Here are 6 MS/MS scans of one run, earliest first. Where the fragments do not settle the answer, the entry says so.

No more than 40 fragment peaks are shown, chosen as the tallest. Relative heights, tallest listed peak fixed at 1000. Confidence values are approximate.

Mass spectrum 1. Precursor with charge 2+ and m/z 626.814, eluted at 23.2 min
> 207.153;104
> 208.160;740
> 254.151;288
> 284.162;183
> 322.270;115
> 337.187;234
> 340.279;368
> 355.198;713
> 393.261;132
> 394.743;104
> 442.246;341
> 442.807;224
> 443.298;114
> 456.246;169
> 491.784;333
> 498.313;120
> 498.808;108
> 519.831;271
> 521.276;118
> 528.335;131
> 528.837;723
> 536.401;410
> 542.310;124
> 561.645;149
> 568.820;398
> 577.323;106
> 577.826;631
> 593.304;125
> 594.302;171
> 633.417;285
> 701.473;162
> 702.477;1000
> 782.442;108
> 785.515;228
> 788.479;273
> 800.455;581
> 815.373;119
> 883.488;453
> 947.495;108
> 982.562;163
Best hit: ATVT[Phospho]PS[Phospho]PVK[Label:2H(4)]GK[Label:2H(4)], 99%
Explained intensity: 60%
Protein's organism: Homo sapiens
Order not shown by the fragments: A1-T4, P5-S6, P7-V8, G10-K11
Fragment assignments: 208.160 y2+; 254.151 b3-H2O+; 322.270 y3-H2O+; 340.279 y3+; 355.198 b4-H3PO4+; 442.246 y8-H3PO4++; 491.784 y9-H3PO4++; 536.401 y5+; 542.310 y10-H3PO4++; 577.826 prec-H3PO4++; 593.304 PS[Phospho]PVK[Label:2H(4)] internal; 702.477 y7-H3PO4+; 782.442 y7-H2O+; 800.455 y7+; 815.373 b8-H3PO4+; 883.488 y8-H3PO4+; 947.495 b9-H3PO4+; 982.562 y9-H3PO4+

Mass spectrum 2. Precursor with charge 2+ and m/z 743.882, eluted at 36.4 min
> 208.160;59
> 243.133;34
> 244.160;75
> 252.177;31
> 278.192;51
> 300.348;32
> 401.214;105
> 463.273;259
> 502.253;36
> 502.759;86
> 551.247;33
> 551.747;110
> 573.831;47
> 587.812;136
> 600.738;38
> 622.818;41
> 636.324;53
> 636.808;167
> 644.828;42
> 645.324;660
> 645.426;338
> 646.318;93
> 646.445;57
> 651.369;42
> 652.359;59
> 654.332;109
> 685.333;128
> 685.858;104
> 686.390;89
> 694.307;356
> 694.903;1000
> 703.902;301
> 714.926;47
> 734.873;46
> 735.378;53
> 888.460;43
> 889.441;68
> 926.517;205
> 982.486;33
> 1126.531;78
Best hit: LELQGPR[Label:13C(6)]GS[Phospho]PNAR[Label:13C(6)], 60%
Fragment assignments: 243.133 b2+; 252.177 y2+; 463.273 y4+; 502.253 y9++; 573.831 y11-H3PO4++; 622.818 y11++; 694.903 prec-H3PO4++; 734.873 prec-H2O++; 735.378 prec-NH3++; 926.517 b9-H3PO4+

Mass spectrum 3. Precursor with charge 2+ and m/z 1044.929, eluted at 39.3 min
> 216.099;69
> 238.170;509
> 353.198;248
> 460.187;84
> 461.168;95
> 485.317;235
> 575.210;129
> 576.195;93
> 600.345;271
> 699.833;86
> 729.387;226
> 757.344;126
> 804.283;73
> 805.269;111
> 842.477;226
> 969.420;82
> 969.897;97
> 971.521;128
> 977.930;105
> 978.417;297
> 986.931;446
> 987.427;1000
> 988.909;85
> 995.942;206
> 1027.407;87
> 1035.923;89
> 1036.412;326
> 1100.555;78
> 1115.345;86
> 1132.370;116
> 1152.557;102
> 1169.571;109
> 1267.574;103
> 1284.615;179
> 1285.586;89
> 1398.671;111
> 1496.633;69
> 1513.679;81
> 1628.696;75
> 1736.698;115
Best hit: QSFDDNDS[Phospho]EELEDK[Label:2H(4)]DSK[Label:2H(4)], 99%
Explained intensity: 60%
Protein's organism: Homo sapiens
Order not shown by the fragments: Q1-S2, F3-D5, N6-D7, S16-K17
Fragment assignments: 216.099 b2+; 238.170 y2+; 353.198 y3+; 460.187 b4-H2O+; 461.168 b4-NH3+; 485.317 y4+; 575.210 b5-H2O+; 576.195 b5-NH3+; 600.345 y5+; 699.833 y12-H3PO4++; 729.387 y6+; 757.344 y13-H3PO4++; 804.283 b7-H2O+; 805.269 b7-NH3+; 842.477 y7+; 971.521 y8+; 995.942 prec-H3PO4++; 1035.923 prec-H2O++; 1036.412 prec-NH3++; 1100.555 y9+; 1169.571 y10-H3PO4+; 1267.574 y10+; 1284.615 y11-H3PO4+; 1398.671 y12-H3PO4+; 1496.633 y12+; 1513.679 y13-H3PO4+; 1628.696 y14-H3PO4+

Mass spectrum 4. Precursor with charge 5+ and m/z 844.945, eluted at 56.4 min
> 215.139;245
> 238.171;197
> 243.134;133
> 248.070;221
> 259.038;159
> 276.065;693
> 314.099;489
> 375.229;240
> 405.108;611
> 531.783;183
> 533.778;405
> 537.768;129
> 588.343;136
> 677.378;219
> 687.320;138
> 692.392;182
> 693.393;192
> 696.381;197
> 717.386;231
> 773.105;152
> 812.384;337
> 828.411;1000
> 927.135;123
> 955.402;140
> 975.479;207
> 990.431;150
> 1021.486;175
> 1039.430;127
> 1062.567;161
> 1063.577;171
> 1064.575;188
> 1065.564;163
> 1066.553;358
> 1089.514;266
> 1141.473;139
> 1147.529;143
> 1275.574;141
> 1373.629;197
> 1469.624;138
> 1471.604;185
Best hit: DC[Carbamidomethyl]ELENQEAHEQDGNDELK[Label:2H(4)]DS[Phospho]EEFGENEEENVHSK[Label:2H(4)], 90%
Explained intensity: 46%
Protein's organism: Homo sapiens
Order not shown by the fragments: D1-C2, L4-F24, G25-E26, N31-V32, S34-K35
Fragment assignments: 215.139 EL-CO internal; 238.171 y2+; 243.134 EL internal; 248.070 a2+; 276.065 b2+; 375.229 y3+; 405.108 b3+; 588.343 y5+; 717.386 y6+; 828.411 y7-H2O+; 975.479 y8+; 1039.430 y17-NH3++; 1089.514 y9+; 1275.574 y11+

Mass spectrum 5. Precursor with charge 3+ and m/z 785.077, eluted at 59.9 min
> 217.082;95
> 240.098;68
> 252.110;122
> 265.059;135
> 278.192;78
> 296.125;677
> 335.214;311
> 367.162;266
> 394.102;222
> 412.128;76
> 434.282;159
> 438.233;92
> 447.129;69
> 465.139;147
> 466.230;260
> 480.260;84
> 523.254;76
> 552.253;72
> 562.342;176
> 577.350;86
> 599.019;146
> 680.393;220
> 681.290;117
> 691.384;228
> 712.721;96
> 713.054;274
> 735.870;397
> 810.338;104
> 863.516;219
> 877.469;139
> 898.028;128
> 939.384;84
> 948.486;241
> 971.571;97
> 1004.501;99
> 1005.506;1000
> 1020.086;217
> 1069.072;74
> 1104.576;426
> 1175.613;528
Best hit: SEPFS[Phospho]PSLR[Label:13C(6)]PEPPK[Label:2H(4)]HPESIK[Label:2H(4)], 85%
Explained intensity: 23%
Protein's organism: Homo sapiens
Order not shown by the fragments: S1-E2, P3-S5, P6-H15, P16-K20
Fragment assignments: 217.082 b2+; 296.125 b3-H2O+; 577.350 y5+; 713.054 y18+++; 863.516 y15++; 898.028 y16-H3PO4++; 971.571 y17-H3PO4++; 1020.086 y18-H3PO4++; 1069.072 y18++

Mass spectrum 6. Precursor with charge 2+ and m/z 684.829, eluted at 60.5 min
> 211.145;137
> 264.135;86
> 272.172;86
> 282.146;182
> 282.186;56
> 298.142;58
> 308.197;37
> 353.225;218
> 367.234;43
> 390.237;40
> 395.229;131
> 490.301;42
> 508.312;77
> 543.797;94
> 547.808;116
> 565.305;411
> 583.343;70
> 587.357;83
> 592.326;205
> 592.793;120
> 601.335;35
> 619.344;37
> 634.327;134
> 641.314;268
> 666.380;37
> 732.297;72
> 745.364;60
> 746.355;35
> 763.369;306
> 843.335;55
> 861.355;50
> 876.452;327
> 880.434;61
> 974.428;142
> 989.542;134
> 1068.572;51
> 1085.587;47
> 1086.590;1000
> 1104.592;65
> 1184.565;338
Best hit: SPPLLES[Phospho]PDATR[Label:13C(6)], 99%
Explained intensity: 85%
Protein's organism: Homo sapiens
Order not shown by the fragments: P8-D9, T11-R12
Fragment assignments: 211.145 PL internal; 264.135 b3-H2O+; 282.146 b3+; 282.186 y2+; 308.197 PPL internal; 353.225 y3+; 367.234 a4+; 395.229 b4+; 490.301 b5-H2O+; 508.312 b5+; 543.797 y10-H3PO4++; 565.305 y5+; 592.326 y11-H3PO4++; 592.793 y10++; 619.344 b6-H2O+; 634.327 y6-H3PO4+; 641.314 y11++; 732.297 y6+; 763.369 y7-H3PO4+; 843.335 y7-H2O+; 861.355 y7+; 876.452 y8-H3PO4+; 974.428 y8+; 989.542 y9-H3PO4+; 1086.590 y10-H3PO4+; 1184.565 y10+

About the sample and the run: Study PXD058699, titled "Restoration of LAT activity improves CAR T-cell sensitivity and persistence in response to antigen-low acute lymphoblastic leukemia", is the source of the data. This one is from Homo sapiens. Sample details: strain: Jurkat (CD22BBz CAR clone) co-incubated with NALM6; material: cells; time: 15 min co-incubation; extract: phosphopeptides (TiO2 and Fe-NTA enrichment); fraction: high pH fraction 6. Protein digestion was performed with trypsin. Instrument: Q Exactive HF-X; fragmentation: HCD.